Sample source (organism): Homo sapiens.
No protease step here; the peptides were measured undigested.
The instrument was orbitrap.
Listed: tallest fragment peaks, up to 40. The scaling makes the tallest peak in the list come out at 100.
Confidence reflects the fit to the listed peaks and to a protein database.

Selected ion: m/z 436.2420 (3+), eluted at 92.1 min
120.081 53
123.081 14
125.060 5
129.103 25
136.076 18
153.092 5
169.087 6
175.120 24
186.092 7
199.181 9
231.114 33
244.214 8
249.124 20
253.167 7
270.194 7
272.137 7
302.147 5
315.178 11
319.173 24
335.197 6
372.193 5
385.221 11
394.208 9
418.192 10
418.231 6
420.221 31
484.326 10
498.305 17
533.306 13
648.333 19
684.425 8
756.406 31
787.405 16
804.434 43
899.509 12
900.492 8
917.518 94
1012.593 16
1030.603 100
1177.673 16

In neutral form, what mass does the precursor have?
1305.704 Da, obtained as 3 × (m/z − 1.00728).

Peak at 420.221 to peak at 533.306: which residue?
The residue mass of leucine or isoleucine (L/I) is 113.084, which matches the gap of 113.085.

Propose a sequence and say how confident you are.
EFLIRDLTGSR
Certainty: confident
Other candidates: none

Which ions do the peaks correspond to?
[(1030.60, "y9"), (917.52, "y8"), (120.08, "immonium F"), (804.43, "y7"), (756.41, "b6-H2O"), (420.22, "y4"), (175.12, "y1"), (319.17, "y3"), (249.12, "a2"), (648.33, "y6"), (498.31, "LIRD internal"), (1177.67, "y10"), (787.41, "y7-NH3"), (1012.59, "y9-H2O"), (533.31, "y5"), (899.51, "y8-H2O"), (385.22, "IRD internal"), (394.21, "y7-NH3++"), (900.49, "y8-NH3"), (270.19, "IR internal"), (272.14, "RD internal"), (302.15, "y3-NH3"), (372.19, "b3-H2O")]